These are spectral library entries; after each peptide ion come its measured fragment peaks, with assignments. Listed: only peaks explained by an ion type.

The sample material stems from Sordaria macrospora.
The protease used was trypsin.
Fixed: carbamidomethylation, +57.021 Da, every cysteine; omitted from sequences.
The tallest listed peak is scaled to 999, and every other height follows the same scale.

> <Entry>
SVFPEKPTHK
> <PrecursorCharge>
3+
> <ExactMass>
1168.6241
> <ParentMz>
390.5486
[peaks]
[84.081,125] Imm-K-NH3
[110.071,31] Imm-H
[120.081,392] Imm-F
[129.102,172] y1-H2O
[130.086,47] y1-NH3
[147.113,84] y1
[159.113,999] a2
[187.108,209] b2
[199.108,76] internal-PT
[217.133,73] internal-FP-CO
[227.102,119] internal-PE
[245.129,40] internal-FP
[266.161,33] y2-H2O
[284.172,46] y2
[355.196,37] internal-PEK
[361.202,10] y6-H2O^2
[374.170,38] internal-FPE
[385.218,11] y3
[409.730,123] y7-H2O^2
[418.734,329] y7^2
[464.261,91] y4-H2O
[482.272,164] y4
[483.266,72] y8-H2O^2
[492.269,152] y8^2
[502.264,16] internal-FPEK
[592.353,45] y5-H2O
[610.367,112] y5
[690.356,49] internal-PEKPTH
[721.395,77] y6-H2O
[739.411,139] y6
[836.459,113] y7
Est. probability: 99%

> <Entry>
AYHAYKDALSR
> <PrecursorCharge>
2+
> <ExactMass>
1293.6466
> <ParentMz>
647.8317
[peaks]
[110.071,483] Imm-H
[136.076,77] Imm-Y
[175.119,97] y1
[181.109,57] internal-HA-CO
[207.113,96] a2
[209.103,287] internal-HA
[262.151,34] y2
[301.129,45] internal-YH
[354.156,227] b3-H2O
[372.167,609] b3
[415.208,50] a4
[443.202,251] b4
[446.272,331] y4
[462.254,13] y8^2
[521.777,58] y9-H2O^2
[522.264,23] y9-NH3^2
[530.780,807] y9^2
[561.299,154] y5
[578.272,29] a5
[606.267,73] b5
[612.315,109] y10^2
[638.826,17] prec-H2O^2
[672.370,16] y6-NH3
[689.394,295] y6
[831.373,22] b7-H2O
[849.395,26] b7
[852.456,913] y7
[923.492,999] y8
[1060.554,156] y9
Est. probability: 99%

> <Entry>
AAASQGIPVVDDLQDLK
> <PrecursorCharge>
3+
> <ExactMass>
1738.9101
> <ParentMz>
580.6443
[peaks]
[129.102,96] y1-H2O
[143.081,245] b2
[147.113,135] y1
[169.133,490] internal-PV-CO
[197.129,346] internal-PV
[216.097,83] internal-SQ
[242.150,57] internal-LQ
[244.093,57] internal-QD
[260.197,182] y2
[273.118,131] internal-SQG
[296.197,63] internal-PVV
[330.130,56] internal-VDD
[357.175,65] internal-DLQ
[375.222,57] y3
[411.223,107] internal-PVVD
[468.221,161] b6-H2O
[469.206,32] b6-NH3
[472.202,44] internal-DDLQ
[486.233,231] b6
[503.281,105] y4
[526.247,60] internal-PVVDD
[571.314,133] y10^2
[582.284,36] b7-NH3
[599.312,215] b7
[616.369,226] y5
[731.390,267] y6
[795.428,42] b9
[846.420,809] y7
[945.487,999] y8
[1044.547,165] y9
[1124.564,40] b12
[1141.608,608] y10
Est. probability: 99%